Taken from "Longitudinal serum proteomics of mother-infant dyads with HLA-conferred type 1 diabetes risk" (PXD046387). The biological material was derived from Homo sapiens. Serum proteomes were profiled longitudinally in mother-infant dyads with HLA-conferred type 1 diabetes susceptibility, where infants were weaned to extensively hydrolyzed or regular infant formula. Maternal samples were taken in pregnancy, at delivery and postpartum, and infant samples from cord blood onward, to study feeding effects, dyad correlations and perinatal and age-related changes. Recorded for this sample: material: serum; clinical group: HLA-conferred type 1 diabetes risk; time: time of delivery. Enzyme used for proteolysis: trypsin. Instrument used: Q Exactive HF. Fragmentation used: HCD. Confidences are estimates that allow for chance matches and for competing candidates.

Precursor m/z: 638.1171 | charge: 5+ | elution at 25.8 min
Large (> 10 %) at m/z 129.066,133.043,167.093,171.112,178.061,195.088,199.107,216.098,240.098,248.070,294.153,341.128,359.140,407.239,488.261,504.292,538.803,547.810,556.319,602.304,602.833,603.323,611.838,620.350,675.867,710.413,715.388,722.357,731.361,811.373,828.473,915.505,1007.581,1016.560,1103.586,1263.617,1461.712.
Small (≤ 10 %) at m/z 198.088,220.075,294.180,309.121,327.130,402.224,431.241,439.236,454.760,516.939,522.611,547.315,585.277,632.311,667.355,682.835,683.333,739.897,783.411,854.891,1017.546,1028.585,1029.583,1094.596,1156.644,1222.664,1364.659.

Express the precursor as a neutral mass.
3185.549 Da, obtained as 5 × (m/z − 1.00728).

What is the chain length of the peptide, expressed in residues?
28 residues in total.

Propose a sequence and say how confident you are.
GHVLFRPTVSQQQSC[Carbamidomethyl]PTC[Carbamidomethyl]STSLLNGHFK
ID confidence: very strong

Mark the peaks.
133.04 → Imm-C(cam)
167.09 → a2
171.11 → internal-PT-CO
195.09 → b2
198.09 → internal-SQ-H2O
199.11 → internal-PT
216.10 → internal-SQ
220.08 → internal-SC[Carbamidomethyl]-CO
248.07 → internal-SC[Carbamidomethyl]
294.15 → b3
294.18 → y2
341.13 → internal-C[Carbamidomethyl]PT-H2O
359.14 → internal-C[Carbamidomethyl]PT
407.24 → b4
431.24 → y3
454.76 → b8 2+
488.26 → y4
504.29 → b9 2+
522.61 → b14 3+
538.80 → b10-H2O 2+
547.81 → b10 2+
585.28 → y5-NH3
602.30 → y5
602.83 → b11-H2O 2+
603.32 → b11-NH3 2+
611.84 → b11 2+
632.31 → y11 2+
667.36 → b12-NH3 2+
675.87 → b12 2+
682.84 → y12 2+
683.33 → y12 2+ isotope
710.41 → b6
715.39 → y6
722.36 → y13-H2O 2+
731.36 → y13 2+
739.90 → b13 2+
783.41 → b14 2+
811.37 → y14 2+
828.47 → y7
854.89 → y15 2+
915.51 → y8
1007.58 → b9
1016.56 → y9
1103.59 → y10
1222.66 → b11
1263.62 → y11
1364.66 → y12
1461.71 → y13

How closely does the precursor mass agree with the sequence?
The m/z calculates to 638.1173, so the error is -0.2 ppm.

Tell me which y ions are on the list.
y2, y3, y4, y5, y6, y7, y8, y9, y10, y11, y12, y13, y14 and y15.

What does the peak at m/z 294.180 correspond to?
The annotation at m/z 294.180 is y2, which stands for the last 2 residues (FK), charge 1+.

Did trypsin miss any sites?
Missed cleavages: none.